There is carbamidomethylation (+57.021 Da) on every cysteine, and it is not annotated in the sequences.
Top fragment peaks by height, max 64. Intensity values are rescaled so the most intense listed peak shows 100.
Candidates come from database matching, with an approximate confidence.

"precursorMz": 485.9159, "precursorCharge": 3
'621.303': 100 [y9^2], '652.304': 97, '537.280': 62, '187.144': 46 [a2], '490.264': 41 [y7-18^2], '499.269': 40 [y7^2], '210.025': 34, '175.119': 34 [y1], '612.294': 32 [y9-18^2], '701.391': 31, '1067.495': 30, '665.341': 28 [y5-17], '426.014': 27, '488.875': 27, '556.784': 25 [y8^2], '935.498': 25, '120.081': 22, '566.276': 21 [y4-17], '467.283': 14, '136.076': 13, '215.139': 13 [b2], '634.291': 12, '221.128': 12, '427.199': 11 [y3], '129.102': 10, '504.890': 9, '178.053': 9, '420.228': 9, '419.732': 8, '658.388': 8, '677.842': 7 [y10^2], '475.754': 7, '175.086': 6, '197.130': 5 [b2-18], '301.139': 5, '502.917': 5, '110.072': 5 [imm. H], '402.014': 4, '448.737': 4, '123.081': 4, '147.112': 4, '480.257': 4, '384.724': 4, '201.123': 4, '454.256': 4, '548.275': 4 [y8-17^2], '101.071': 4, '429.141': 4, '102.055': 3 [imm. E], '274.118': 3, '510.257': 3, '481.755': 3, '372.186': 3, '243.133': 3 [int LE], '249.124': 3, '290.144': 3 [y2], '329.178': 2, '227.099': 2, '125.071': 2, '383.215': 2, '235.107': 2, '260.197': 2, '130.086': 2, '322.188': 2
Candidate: TLEDW[Oxidation]LVRHDR (medium)
Observed mass: 1454.726 Da

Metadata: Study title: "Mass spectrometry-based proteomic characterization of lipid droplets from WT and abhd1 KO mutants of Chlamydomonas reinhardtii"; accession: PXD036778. Derived from Chlamydomonas reinhardtii. Sample conditions: material: isolated lipid droplets; treatment: nitrogen starvation; genotype: wild type. Enzyme: trypsin. Spectra were acquired on Q Exactive HF.